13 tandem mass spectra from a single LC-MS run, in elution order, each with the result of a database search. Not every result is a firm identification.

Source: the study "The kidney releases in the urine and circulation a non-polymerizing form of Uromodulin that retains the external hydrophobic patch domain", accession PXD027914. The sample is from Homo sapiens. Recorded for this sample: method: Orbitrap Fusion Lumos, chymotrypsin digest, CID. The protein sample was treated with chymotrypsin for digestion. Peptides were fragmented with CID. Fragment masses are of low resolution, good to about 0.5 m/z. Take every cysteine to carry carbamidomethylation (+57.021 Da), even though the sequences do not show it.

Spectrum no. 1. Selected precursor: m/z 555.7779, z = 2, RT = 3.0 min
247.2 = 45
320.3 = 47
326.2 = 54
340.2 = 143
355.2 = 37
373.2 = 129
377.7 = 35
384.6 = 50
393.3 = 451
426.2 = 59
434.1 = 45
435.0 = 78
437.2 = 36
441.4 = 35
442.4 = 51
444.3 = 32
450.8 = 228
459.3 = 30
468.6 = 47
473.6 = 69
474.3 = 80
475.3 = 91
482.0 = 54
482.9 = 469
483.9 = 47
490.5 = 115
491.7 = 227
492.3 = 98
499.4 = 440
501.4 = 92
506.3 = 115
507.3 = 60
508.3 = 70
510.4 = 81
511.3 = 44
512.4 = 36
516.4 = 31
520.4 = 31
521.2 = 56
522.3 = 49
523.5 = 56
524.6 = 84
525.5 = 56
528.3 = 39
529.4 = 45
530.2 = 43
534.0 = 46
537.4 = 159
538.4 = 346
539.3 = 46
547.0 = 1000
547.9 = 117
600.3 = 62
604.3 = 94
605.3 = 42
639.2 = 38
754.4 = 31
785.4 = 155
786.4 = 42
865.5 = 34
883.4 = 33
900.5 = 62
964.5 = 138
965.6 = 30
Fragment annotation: 444.3 (y3 +CHQ) | 600.3 (y4 +R) | 785.4 (y6 +GK) | 393.3 (y6++) | 900.5 (y7 +D) | 450.8 (y7++) | 499.4 (y8++ +P) | 326.2 (b3 +LPD) | 964.5 (b8) | 482.9 (b8++) | 426.2 (y3-H2O) | 883.4 (y7-NH3) | 547.0 (p-H2O++) | 786.4 (y6 iso1) | 965.6 (b8 iso1)
First choice: LPDGKRCHQ, 99%
Precursor error: +1.1 ppm; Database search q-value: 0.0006; Protein: Pro-epidermal growth factor (EGF, P01133); Measured neutral mass: 1109.541 Da

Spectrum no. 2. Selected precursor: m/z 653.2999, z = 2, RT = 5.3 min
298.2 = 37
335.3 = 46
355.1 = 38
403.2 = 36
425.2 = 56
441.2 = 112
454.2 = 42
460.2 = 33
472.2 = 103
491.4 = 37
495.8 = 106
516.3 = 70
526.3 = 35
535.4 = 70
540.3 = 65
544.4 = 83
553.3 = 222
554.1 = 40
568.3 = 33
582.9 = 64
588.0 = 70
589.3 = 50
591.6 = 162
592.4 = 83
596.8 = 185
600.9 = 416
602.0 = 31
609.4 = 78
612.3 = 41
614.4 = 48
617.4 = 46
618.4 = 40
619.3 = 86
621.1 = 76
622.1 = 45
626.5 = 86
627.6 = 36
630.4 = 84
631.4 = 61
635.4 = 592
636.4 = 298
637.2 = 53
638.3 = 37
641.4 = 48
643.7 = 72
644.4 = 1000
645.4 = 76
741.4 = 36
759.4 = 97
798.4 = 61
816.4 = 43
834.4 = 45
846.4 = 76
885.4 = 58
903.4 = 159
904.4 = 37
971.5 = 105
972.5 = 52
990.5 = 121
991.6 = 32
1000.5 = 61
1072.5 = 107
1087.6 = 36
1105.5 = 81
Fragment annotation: 335.3 (y3 +TKS) | 472.2 (y4 +H) | 759.4 (y7 +TGE) | 846.4 (y8 +S) | 903.4 (y9 +G) | 990.5 (y10 +S) | 495.8 (y10++) | 1105.5 (y11 +D) | 553.3 (y11++) | 596.8 (y12++ +S) | 403.2 (b4) | 460.2 (b5 +G) | 834.4 (b9) | 971.5 (b10 +H) | 1072.5 (b11 +T) | 600.9 (b12++ +K) | 454.2 (y4-H2O) | 641.4 (y6-NH3) | 741.4 (y7-H2O) | 885.4 (y9-H2O) | 1087.6 (y11-H2O) | 544.4 (y11-H2O++) | 298.2 (b3-H2O) | 630.4 (b7-H2O) | 816.4 (b9-H2O) | 644.4 (p-H2O++) | 904.4 (y9 iso1) | 991.6 (y10 iso1)
First choice: LSDSGSTGEHTKS, 99%
Precursor error: +0.6 ppm; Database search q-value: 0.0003; Protein: Amino acid transporter heavy chain SLC3A2 (SLC3A2, P08195); Measured neutral mass: 1304.585 Da

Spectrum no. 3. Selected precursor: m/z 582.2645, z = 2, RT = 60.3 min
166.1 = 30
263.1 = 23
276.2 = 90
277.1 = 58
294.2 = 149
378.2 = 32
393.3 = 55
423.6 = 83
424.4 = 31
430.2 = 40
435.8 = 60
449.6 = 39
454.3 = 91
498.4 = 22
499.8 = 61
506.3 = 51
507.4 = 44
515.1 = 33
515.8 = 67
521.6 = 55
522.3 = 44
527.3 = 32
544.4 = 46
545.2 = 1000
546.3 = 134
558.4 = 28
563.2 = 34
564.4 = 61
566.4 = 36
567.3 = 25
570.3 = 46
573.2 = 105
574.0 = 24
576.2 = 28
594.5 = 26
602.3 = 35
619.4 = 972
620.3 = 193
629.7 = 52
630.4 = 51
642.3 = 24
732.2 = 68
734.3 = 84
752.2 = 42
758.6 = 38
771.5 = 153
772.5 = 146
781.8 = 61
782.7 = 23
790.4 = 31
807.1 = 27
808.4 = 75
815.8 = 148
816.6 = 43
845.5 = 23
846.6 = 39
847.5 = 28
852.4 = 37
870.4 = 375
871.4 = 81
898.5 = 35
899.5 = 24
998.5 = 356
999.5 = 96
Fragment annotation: 166.1 (y1 +F) | 294.2 (y2 +Q) | 393.3 (y3 +V) | 522.3 (y4 +E) | 619.4 (y5 +P) | 734.3 (y6 +D) | 430.2 (b4) | 545.2 (b5 +D) | 642.3 (b6 +P) | 771.5 (b7 +E) | 870.4 (b8 +V) | 998.5 (b9 +Q) | 276.2 (y2-H2O) | 602.3 (y5-NH3) | 527.3 (b5-H2O) | 852.4 (b8-H2O) | 573.2 (p-H2O++) | 546.3 (b5 iso1) | 620.3 (y5 iso1) | 871.4 (b8 iso1) | 999.5 (b9 iso1)
First choice: VSQDDPEVQF, 99%
Precursor error: +0.2 ppm; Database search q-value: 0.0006; Measured neutral mass: 1162.514 Da

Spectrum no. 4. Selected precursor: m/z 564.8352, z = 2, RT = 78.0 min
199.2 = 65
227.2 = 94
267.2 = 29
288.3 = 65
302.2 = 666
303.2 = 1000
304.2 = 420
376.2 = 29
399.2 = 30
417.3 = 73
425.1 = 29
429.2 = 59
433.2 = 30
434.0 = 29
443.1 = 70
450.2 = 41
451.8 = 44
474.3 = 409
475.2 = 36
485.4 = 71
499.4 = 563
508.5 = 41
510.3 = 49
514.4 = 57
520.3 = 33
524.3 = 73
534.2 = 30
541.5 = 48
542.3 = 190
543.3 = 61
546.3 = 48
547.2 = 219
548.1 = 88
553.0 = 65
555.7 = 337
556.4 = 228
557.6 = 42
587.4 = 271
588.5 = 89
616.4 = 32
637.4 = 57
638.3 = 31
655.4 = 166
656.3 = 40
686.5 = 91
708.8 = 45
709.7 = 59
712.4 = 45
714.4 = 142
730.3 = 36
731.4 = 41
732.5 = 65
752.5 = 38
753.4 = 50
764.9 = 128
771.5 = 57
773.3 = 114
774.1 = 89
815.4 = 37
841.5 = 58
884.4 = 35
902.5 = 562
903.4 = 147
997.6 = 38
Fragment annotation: 288.3 (y2 +RL) | 417.3 (y3 +E) | 474.3 (y4 +G) | 587.4 (y5 +I) | 686.5 (y6 +V) | 815.4 (y7 +E) | 902.5 (y8 +S) | 451.8 (y8++) | 227.2 (b2 +LI) | 542.3 (b5 +SEV) | 655.4 (b6 +I) | 712.4 (b7 +G) | 841.5 (b8 +E) | 884.4 (y8-H2O) | 524.3 (b5-H2O) | 637.4 (b6-H2O) | 199.2 (a2) | 499.4 (b9++ or y9-H2O++) | 555.7 (p-H2O++) | 475.2 (y4 iso1) | 543.3 (b5 iso1) | 588.5 (y5 iso1) | 638.3 (b6-H2O iso1) | 656.3 (b6 iso1) | 903.4 (y8 iso1)
First choice: LISEVIGERL, 99%
Precursor error: +0.7 ppm; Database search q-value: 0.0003; Protein: Glycerol-3-phosphate dehydrogenase [NAD(+)], cytoplasmic (GPD1, P21695); Measured neutral mass: 1127.656 Da

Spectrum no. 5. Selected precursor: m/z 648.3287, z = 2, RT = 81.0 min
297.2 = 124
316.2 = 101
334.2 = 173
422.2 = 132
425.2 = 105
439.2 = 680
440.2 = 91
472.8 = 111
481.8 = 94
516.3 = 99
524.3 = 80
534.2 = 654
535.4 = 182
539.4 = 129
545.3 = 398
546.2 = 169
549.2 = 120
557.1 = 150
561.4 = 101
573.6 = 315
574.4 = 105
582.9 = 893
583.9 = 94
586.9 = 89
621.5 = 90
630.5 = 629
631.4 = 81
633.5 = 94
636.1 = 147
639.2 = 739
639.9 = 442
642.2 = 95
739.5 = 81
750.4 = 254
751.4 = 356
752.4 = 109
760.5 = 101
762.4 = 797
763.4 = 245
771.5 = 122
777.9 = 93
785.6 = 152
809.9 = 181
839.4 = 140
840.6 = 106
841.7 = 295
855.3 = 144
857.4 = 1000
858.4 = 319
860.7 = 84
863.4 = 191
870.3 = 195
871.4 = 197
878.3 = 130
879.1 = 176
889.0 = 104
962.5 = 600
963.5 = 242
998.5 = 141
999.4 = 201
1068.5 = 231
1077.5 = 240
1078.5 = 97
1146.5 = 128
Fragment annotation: 334.2 (y3 +DSL) | 534.2 (y5 +TV) | 760.5 (y7 +PE) | 857.4 (y8 +P) | 439.2 (b4) | 762.4 (b7 +PPE) | 863.4 (b8 +T) | 962.5 (b9 +V) | 1077.5 (b10 +D) | 316.2 (y3-H2O) | 839.4 (y8-H2O) | 422.2 (b4-NH3) | 1146.5 (b11-H2O) | 639.2 (p-H2O++) | 440.2 (b4 iso1) | 535.4 (y5 iso1) | 763.4 (b7 iso1) | 858.4 (y8 iso1) | 963.5 (b9 iso1) | 1078.5 (b10 iso1)
First choice: NPNLPPETVDSL, 99%
Precursor error: +1.8 ppm; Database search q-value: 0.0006; Protein: Apolipoprotein D (APOD, P05090); Measured neutral mass: 1294.643 Da

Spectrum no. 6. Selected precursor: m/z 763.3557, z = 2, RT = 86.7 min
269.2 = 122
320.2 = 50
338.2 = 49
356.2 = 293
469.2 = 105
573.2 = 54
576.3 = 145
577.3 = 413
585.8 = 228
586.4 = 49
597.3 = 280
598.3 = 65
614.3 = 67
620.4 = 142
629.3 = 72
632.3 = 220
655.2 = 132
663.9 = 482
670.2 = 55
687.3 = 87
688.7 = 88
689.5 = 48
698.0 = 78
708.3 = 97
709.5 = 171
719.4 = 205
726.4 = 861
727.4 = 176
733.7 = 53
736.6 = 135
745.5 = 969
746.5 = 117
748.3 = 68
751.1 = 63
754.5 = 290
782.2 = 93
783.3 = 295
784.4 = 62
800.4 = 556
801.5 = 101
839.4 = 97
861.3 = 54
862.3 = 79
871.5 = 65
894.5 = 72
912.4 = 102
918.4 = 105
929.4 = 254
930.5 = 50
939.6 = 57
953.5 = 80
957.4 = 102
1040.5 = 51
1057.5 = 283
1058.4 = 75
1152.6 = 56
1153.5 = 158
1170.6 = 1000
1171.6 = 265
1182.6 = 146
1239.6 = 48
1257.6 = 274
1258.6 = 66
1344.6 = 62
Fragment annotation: 269.2 (y2 +SY) | 356.2 (y3 +S) | 469.2 (y4 +I) | 597.3 (y5 +Q) | 726.4 (y6 +E) | 839.4 (y7 +I) | 953.5 (y8 +N) | 1182.6 (y10 +DN) | 573.2 (b5) | 687.3 (b6 +N) | 800.4 (b7 +I) | 929.4 (b8 +E) | 1057.5 (b9 +Q) | 1170.6 (b10 +I) | 1257.6 (b11 +S) | 1344.6 (b12 +S) | 338.2 (y3-H2O) | 708.3 (y6-H2O) | 670.2 (b6-NH3) | 783.3 (b7-NH3) | 912.4 (b8-NH3) | 1040.5 (b9-NH3) | 1152.6 (b10-H2O) | 1153.5 (b10-NH3) | 1239.6 (b11-H2O) | 754.5 (p-H2O++) | 598.3 (y5 iso1) | 727.4 (y6 iso1) | 784.4 (b7-NH3 iso1) | 801.5 (b7 iso1) | 930.5 (b8 iso1) | 1058.4 (b9 iso1) | 1171.6 (b10 iso1) | 1258.6 (b11 iso1)
First choice: TEIDNNIEQISSY, 99%
Precursor error: +1.6 ppm; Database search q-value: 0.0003; Protein: Keratin, type I cytoskeletal 10 (KRT10, P13645); Measured neutral mass: 1524.697 Da

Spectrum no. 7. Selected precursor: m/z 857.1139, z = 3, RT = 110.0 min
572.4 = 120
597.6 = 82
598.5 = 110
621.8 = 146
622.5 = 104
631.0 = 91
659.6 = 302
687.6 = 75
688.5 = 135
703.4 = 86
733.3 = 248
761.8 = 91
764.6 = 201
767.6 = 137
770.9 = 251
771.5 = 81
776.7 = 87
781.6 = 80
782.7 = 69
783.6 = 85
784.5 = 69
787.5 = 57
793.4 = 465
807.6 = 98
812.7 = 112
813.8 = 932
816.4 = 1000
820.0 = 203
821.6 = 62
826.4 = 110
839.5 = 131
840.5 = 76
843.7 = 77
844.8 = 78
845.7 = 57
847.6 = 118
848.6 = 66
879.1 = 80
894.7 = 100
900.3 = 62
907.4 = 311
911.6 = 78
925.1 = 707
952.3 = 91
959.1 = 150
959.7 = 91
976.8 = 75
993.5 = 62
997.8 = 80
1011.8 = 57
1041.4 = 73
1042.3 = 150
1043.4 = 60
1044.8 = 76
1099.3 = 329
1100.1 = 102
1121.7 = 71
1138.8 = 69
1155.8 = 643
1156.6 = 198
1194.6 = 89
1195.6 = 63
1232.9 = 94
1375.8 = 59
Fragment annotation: 631.0 (b11++) | 659.6 (b12++ +G) | 764.6 (b14++ +PL) | 1099.3 (b20++) | 733.3 (b20+++) | 770.9 (b21+++ +L) | 813.8 (b22+++ +Q) | 826.4 (b7-H2O) | 621.8 (b11-H2O++) | 703.4 (a6) | 816.4 (a7) | 1155.8 (b21++ or y10)
First choice: HINHNN(deam)LTESVGPLPKSLEDLQL, 40%; alternatively HIN(deam)HNNLTESVGPLPKSLEDLQL, 15%; alternatively HINHN(deam)NLTESVGPLPKSLEDLQL, 15%
These differ only in where the modification sits.
Measured neutral mass: 2568.320 Da

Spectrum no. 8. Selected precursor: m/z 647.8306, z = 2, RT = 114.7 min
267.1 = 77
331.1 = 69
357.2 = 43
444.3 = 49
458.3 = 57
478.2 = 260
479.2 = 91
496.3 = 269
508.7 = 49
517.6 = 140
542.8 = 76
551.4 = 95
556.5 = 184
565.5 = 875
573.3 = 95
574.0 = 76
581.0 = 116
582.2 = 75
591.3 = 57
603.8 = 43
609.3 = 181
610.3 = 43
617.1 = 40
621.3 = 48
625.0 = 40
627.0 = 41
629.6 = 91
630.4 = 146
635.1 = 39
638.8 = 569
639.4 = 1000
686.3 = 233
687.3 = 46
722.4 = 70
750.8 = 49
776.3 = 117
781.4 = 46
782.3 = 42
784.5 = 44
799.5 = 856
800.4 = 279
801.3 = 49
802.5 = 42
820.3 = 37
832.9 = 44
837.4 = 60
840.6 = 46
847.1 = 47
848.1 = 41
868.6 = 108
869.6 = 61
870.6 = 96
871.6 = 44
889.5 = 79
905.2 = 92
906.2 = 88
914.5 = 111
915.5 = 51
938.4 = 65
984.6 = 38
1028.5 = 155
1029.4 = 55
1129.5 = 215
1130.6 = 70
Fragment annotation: 267.1 (y2 +TF) | 496.3 (y4 +N(deam)N) | 609.3 (y5 +I) | 722.4 (y6 +L) | 837.4 (y7 +D) | 938.4 (y8 +T) | 357.2 (b3 +KDI) | 458.3 (b4 +T) | 573.3 (b5 +D) | 686.3 (b6 +L) | 799.5 (b7 +I) | 914.5 (b8 +N(deam)) | 1028.5 (b9 +N) | 1129.5 (b10 +T) | 565.5 (b10++) | 478.2 (y4-H2O) | 591.3 (y5-H2O) | 820.3 (y7-NH3) | 781.4 (b7-H2O) | 638.8 (p-H2O++) | 610.3 (y5 iso1) | 687.3 (b6 iso1) | 800.4 (b7 iso1) | 915.5 (b8 iso1) | 1029.4 (b9 iso1) | 1130.6 (b10 iso1)
First choice: KDITDLIN(deam)NTF, 85%; alternatively KDITDLINN(deam)TF, 10%
These differ only in where the modification sits.
Precursor error: +1.1 ppm; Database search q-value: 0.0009; Protein: Sortilin (SORT1, Q99523); Measured neutral mass: 1293.647 Da

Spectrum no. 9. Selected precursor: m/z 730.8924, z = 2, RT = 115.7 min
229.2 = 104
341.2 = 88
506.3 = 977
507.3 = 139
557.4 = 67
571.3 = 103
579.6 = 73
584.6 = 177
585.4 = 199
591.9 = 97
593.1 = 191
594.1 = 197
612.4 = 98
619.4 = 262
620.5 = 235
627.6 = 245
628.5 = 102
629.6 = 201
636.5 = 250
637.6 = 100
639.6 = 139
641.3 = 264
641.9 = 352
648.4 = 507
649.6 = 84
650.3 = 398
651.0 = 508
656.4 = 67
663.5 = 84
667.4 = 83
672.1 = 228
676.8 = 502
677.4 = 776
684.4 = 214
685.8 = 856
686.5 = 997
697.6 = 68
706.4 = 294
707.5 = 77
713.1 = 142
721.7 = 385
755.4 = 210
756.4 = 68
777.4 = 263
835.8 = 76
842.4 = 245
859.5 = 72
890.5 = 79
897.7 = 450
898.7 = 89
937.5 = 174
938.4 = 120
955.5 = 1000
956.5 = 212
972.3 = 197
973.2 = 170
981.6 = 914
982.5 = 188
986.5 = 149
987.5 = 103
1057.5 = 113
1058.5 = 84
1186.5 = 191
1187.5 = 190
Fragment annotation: 506.3 (y5) | 619.4 (y6 +L) | 706.4 (y7 +S) | 777.4 (y8 +A) | 890.5 (y9 +I) | 571.3 (b5) | 684.4 (b6 +I) | 755.4 (b7 +A) | 842.4 (b8 +S) | 955.5 (b9 +L) | 667.4 (b6-NH3) | 937.5 (b9-H2O) | 656.4 (a6) | 721.7 (p-H2O++) | 507.3 (y5 iso1) | 707.5 (y7 iso1) | 756.4 (b7 iso1) | 938.4 (b9-H2O iso1) | 956.5 (b9 iso1)
First choice: LSQNQIASLPSGVF, 90%
Precursor error: +2.2 ppm; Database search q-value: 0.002; Protein: Vasorin (VASN, Q6EMK4); Measured neutral mass: 1459.770 Da

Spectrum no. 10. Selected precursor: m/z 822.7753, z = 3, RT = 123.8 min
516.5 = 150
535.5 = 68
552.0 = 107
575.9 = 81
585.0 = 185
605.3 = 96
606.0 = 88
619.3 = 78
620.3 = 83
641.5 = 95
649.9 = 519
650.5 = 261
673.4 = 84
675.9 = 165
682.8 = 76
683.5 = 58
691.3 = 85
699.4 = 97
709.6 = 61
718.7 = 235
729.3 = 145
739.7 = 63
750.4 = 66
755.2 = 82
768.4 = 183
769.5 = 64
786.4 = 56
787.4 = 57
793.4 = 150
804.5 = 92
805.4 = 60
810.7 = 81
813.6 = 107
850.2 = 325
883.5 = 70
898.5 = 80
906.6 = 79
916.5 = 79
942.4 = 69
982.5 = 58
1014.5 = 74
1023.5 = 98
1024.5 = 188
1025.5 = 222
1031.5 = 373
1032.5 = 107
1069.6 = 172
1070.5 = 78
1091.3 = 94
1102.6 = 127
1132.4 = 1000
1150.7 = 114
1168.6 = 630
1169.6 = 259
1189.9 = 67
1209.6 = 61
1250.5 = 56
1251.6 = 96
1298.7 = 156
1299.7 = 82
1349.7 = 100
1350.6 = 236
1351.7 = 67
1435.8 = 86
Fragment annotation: 1031.5 (y9) | 516.5 (y9++) | 1102.6 (y10 +A) | 552.0 (y10++) | 1298.7 (y12 +PV) | 649.9 (y12++) | 699.4 (y13++ +V) | 850.2 (y16++ +PGF) | 906.6 (y17++ +L) | 1091.3 (y21++) | 768.4 (b8) | 1069.6 (b11 +PGF) | 1168.6 (b12 +V) | 585.0 (b12++) | 682.8 (b14++ +PV) | 1435.8 (b15 +A) | 718.7 (b15++) | 1132.4 (b22++) | 916.5 (y8-H2O) | 750.4 (b8-H2O) | 1150.7 (b12-H2O) | 575.9 (b12-H2O++) | 709.6 (b15-H2O++) | 769.5 (b8 iso1) | 1032.5 (y9 iso1) | 1070.5 (b11 iso1) | 1169.6 (b12 iso1) | 1299.7 (y12 iso1)
First choice: LTAPGSQLPGFVPVAPICTDKINA, 90%
Precursor error: +2.1 ppm; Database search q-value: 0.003; Protein: Putative protein-lysine deacylase ABHD14B (ABHD14B, Q96IU4); Measured neutral mass: 2465.304 Da

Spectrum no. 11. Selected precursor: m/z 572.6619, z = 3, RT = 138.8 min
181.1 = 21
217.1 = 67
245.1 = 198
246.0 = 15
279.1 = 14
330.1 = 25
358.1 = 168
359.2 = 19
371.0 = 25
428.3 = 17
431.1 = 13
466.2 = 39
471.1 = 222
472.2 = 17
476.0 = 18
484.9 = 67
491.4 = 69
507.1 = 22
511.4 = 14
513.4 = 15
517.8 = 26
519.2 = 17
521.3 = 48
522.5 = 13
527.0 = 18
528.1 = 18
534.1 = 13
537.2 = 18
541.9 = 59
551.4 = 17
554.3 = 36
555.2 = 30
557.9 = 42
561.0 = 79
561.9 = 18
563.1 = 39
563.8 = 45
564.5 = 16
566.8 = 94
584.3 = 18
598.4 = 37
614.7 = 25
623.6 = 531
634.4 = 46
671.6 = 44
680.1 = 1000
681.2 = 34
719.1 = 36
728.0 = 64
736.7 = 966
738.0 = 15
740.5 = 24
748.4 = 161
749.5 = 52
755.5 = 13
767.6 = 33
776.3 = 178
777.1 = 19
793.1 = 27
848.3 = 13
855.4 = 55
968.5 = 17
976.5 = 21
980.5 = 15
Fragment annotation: 521.3 (y4) | 634.4 (y5 +I) | 748.4 (y6 +N) | 976.5 (y8 +DL) | 623.6 (y10++ +IR) | 680.1 (y11++ +I) | 736.7 (y12++ +I) | 245.1 (b2 +DE) | 358.1 (b3 +I) | 471.1 (b4 +I) | 740.5 (b6 +IR) | 855.4 (b7 +D) | 968.5 (b8 +L) | 484.9 (b8++) | 541.9 (b9++ +N) | 598.4 (b10++ +I) | 719.1 (b12++ +KI) | 776.3 (b13++ +N) | 217.1 (a2) | 330.1 (a3) | 359.2 (b3 iso1) | 472.2 (b4 iso1) | 749.5 (y6 iso1)
First choice: DEIIIRDLNIKINF, 99%
Precursor error: +1.2 ppm; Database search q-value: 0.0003; Protein: Uromodulin (UMOD, P07911); Measured neutral mass: 1714.964 Da

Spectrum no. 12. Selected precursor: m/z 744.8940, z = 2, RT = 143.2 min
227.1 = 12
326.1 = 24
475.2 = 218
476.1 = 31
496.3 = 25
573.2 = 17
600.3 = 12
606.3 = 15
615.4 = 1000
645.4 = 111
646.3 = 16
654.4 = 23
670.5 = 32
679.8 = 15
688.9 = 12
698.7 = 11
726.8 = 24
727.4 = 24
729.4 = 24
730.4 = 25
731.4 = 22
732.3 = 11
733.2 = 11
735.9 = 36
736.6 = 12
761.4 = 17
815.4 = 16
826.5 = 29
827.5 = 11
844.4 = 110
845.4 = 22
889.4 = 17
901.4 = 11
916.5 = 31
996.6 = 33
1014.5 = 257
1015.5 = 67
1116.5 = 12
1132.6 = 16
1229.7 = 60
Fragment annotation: 475.2 (y4) | 645.4 (y6 +GI) | 916.5 (y9 +TAV) | 844.4 (b8) | 901.4 (b9 +G) | 1014.5 (b10 +I) | 1229.7 (y12-H2O) | 615.4 (y12-H2O++) | 727.4 (b7-H2O) | 826.5 (b8-H2O) | 996.6 (b10-H2O) | 735.9 (p-H2O++) | 476.1 (y4 iso1) | 845.4 (b8 iso1) | 1015.5 (b10 iso1)
First choice: LQSMITAVGIPEVM, 90%
Precursor error: +0.5 ppm; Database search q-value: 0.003; Protein: Cholesteryl ester transfer protein (CETP, P11597); Measured neutral mass: 1487.773 Da

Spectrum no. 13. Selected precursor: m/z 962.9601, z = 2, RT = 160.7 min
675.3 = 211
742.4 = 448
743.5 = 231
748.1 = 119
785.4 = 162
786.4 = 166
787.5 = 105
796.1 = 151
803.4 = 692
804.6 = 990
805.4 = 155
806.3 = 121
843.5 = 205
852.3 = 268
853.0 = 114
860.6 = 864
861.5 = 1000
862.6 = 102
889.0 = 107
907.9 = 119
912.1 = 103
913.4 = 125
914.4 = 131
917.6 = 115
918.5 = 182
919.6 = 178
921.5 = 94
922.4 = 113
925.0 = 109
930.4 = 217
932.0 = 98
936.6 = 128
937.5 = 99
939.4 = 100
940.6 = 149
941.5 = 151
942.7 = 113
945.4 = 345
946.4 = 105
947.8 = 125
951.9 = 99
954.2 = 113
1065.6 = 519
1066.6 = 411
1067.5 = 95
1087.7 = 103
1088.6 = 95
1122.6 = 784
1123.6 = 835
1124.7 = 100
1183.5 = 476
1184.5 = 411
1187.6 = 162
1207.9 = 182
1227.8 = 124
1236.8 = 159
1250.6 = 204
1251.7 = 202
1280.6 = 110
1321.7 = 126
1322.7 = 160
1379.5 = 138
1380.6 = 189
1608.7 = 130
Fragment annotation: 742.4 (y6) | 1065.6 (y9 +PPE) | 1122.6 (y10 +G) | 1250.6 (y11 +Q) | 1321.7 (y12 +A) | 675.3 (b6) | 803.4 (b7 +Q) | 1183.5 (b11) | 1280.6 (b12 +P) | 1379.5 (b13 +V) | 785.4 (b7-H2O) | 786.4 (b7-NH3) | 939.4 (b9-H2O) | 954.2 (p-H2O++) | 743.5 (y6 iso1) | 787.5 (b7-NH3 iso1) | 1066.6 (y9 iso1) | 1184.5 (b11 iso1) | 1251.7 (y11 iso1)
First choice: N(deam)LSCQAQGPPEPVDLLW, 65%; alternatively NLSCQ(deam)AQGPPEPVDLLW, 15%
These differ only in where the modification sits.
Measured neutral mass: 1923.906 Da